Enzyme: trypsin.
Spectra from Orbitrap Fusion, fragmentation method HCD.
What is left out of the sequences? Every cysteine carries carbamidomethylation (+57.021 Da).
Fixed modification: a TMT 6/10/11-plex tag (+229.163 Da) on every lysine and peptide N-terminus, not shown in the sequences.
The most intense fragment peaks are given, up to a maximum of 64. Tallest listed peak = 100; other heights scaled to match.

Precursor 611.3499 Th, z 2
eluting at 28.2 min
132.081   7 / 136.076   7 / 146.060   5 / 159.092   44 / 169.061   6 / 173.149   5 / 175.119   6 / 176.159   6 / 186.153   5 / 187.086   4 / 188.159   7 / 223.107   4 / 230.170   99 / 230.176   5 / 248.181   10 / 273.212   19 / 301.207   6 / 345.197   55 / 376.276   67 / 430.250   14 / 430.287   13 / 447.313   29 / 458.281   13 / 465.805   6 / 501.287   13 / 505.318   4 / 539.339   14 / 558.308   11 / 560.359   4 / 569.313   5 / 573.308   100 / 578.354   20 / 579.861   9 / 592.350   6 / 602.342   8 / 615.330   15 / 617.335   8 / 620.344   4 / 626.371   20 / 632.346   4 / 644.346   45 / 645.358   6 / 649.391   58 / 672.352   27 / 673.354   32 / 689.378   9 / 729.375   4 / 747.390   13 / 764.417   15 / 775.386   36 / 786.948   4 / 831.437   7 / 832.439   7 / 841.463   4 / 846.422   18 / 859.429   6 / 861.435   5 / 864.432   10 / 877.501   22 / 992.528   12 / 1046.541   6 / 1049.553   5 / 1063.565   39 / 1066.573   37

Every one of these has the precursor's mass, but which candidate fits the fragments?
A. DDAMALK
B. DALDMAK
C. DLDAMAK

C.

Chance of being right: 99%
Matched peaks:
| m/z | ion |
|---|---|
| 230.170 | intact tag |
| 345.197 | b1 |
| 376.276 | y1 |
| 430.250 | y6-H2O²⁺ |
| 430.287 | a2 |
| 447.313 | y2 |
| 458.281 | b2 |
| 573.308 | b3 |
| 578.354 | y3 |
| 602.342 | prec-H2O²⁺ |
| 644.346 | b4 |
| 649.391 | y4 |
| 747.390 | y5-NH3 |
| 764.417 | y5 |
| 775.386 | b5 |
| 846.422 | b6 |
| 877.501 | y6 |